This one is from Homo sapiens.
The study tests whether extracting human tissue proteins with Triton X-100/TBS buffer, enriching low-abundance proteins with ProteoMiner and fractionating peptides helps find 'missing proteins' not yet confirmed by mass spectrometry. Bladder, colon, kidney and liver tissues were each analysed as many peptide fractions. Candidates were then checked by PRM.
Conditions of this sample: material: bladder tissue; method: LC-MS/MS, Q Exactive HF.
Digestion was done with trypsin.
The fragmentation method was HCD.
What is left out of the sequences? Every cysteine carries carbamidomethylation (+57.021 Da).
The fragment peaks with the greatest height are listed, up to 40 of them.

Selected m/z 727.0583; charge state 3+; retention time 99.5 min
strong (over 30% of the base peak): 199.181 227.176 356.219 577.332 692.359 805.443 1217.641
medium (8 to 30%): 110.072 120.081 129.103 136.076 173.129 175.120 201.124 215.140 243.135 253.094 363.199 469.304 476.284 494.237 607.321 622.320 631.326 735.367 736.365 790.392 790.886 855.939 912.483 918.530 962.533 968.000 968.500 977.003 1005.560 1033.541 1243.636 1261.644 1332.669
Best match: LLEILQHDPDSILDTLTSR
Est. probability: 99%
Modifications: none
Error: -0.1 ppm
Intensity explained: 92%
From protein: Caspase recruitment domain-containing protein 6 (CARD6, Q9BX69)
Residues: 18-36
Order not fixed by the main ion series: L5-Q6, P9-D10, T17-S18
Explained peaks:
- Imm-H, 110.072
- internal SI-CO, 173.129
- y1, 175.120
- a2, 199.181
- internal SI, 201.124
- internal TL, 215.140
- b2, 227.176
- internal LE, 243.135
- internal HD, 253.094
- b3, 356.219
- y3, 363.199
- b4, 469.304
- y4, 476.284
- internal LQHD, 494.237
- y5, 577.332
- b11-H2O(2+), 622.320
- b11(2+), 631.326
- y6, 692.359
- y13(2+), 735.367
- y14-H2O(2+), 790.392
- y14-NH3(2+), 790.886
- y7, 805.443
- y15(2+), 855.939
- y16(2+), 912.483
- y8, 918.530
- b8, 962.533
- y17-H2O(2+), 968.000
- y17-H2O(2+) M+1, 968.500
- y17(2+), 977.003
- y9, 1005.560
- y18(2+), 1033.541
- y11, 1217.641
- b11-H2O, 1243.636
- b11, 1261.644
- y12, 1332.669